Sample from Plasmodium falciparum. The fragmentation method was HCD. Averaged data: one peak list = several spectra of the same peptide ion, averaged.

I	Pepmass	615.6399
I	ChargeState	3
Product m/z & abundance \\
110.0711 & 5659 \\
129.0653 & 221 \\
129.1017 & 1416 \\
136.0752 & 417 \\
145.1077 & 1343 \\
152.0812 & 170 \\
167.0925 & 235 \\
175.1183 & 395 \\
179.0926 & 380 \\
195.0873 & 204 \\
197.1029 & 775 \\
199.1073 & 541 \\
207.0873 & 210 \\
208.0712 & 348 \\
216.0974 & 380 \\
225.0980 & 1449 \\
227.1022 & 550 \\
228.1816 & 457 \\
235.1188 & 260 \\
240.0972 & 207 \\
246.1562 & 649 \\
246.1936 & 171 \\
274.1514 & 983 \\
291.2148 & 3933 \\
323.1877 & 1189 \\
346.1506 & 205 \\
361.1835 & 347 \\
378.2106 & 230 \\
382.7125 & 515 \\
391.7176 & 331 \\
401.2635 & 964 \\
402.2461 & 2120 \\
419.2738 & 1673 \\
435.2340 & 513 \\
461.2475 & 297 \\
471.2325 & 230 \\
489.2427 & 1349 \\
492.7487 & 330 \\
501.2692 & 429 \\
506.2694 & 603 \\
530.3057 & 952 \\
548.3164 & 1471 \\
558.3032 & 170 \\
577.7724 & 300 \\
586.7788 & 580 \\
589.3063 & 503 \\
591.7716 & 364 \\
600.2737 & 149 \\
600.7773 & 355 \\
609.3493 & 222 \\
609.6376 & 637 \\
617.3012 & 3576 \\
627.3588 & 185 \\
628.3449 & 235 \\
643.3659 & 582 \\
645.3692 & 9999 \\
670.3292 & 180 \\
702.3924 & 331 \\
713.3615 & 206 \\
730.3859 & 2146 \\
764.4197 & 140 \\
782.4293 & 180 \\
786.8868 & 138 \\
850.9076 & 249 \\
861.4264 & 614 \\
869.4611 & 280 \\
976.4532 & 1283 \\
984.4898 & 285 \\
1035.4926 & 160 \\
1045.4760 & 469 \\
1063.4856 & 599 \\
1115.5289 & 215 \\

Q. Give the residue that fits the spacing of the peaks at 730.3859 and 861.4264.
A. Delta = 131.0405; match: methionine (M) (residue mass 131.0405).

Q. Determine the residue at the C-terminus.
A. Lysine, K.

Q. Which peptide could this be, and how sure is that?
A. (itraq4)-ESQQLMDSHPEQK(itraq4) (prob. 99%)

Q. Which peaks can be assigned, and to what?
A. Imm-H at 110.07; tag ion at 145.11; internal-SH-CO at 197.10; internal-PE-CO at 199.11; internal-SH-H2O at 207.09; internal-SQ at 216.10; internal-SH at 225.10; internal-PE at 227.10; internal-HP at 235.12; a1+ at 246.16; b1+ at 274.15; y1+ at 291.21; y4++ at 323.19; b2+ at 361.18; y5-H2O++ at 382.71; y5++ at 391.72; y2-H2O+ at 401.26; y2-NH3+ at 402.25; y2+ at 419.27; y6++ at 435.23; a3+ at 461.25; b3-H2O+ at 471.23; b3+ at 489.24; y7++ at 492.75; y3-H2O+ at 530.31; y3+ at 548.32; a4+ at 589.31; b9-H2O++ at 591.77; b4-NH3+ at 600.27; b9++ at 600.78; p-H2O+++ at 609.64; b4+ at 617.30; y4-H2O+ at 627.36; y4-NH3+ at 628.34; y4+ at 645.37; y10-NH3++ at 670.33; a5+ at 702.39; b5-NH3+ at 713.36; b5+ at 730.39; y5-H2O+ at 764.42; y5+ at 782.43; b6+ at 861.43; y6+ at 869.46; b7+ at 976.45; y7+ at 984.49; a8+ at 1035.49; b8-H2O+ at 1045.48; b8+ at 1063.49; y8+ at 1115.53

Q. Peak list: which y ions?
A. y1, y2, y3, y4, y5, y6, y7 and y8.

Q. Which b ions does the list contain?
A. b1, b2, b3, b4, b5, b6, b7, b8 and b9.

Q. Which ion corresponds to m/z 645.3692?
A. m/z 645.3692 represents y4+, namely the last 4 residues (PEQK), charge 1+.